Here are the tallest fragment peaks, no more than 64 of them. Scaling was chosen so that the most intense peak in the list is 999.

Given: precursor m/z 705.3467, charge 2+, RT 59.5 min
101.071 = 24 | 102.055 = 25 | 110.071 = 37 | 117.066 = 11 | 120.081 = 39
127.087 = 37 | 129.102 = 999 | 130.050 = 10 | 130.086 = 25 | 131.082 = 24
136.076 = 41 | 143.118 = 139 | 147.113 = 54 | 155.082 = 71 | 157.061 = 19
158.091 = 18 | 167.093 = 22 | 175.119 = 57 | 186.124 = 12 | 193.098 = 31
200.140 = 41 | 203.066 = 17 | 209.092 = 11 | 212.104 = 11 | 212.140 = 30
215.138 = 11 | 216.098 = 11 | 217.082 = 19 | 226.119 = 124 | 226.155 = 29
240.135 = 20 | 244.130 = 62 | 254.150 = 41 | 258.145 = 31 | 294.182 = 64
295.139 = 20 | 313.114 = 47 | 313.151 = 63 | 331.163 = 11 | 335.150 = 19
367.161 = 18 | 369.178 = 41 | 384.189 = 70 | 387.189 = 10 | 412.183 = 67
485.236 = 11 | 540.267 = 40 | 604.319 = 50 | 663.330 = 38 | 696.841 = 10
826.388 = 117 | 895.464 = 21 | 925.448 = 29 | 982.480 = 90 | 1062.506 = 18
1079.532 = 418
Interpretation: SDKPGVYTNIC[Carbamidomethyl]R
How sure: firm
Modified residues: carbamidomethylation on C11
Elemental formula: C59H96N18O20S
Share of listed intensity explained: 32%
Organism: Homo sapiens
Residues the ladder does not order: S1-D2, T8-I10
Annotated peaks: imm Y 136.076, y1-NH3 158.091, y1 175.119, b2 203.066, PGV internal 254.150, b3-H2O 313.151, b3 331.163, y2 335.150, b5 485.236, y9(2+) 540.267, y10(2+) 604.319, y5 663.330, precursor-NH3(2+) 696.841, y6 826.388, y7 925.448, y8 982.480, y9-NH3 1062.506, y9 1079.532

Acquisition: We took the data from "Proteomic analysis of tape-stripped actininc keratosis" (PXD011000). The sample derives from Homo sapiens. Recorded for this sample: material: skin stratum corneum (tape strip); clinical group: actinic keratosis lesion. Enzyme: trypsin. Mass spectrometer: Q Exactive. Fragmentation method: HCD.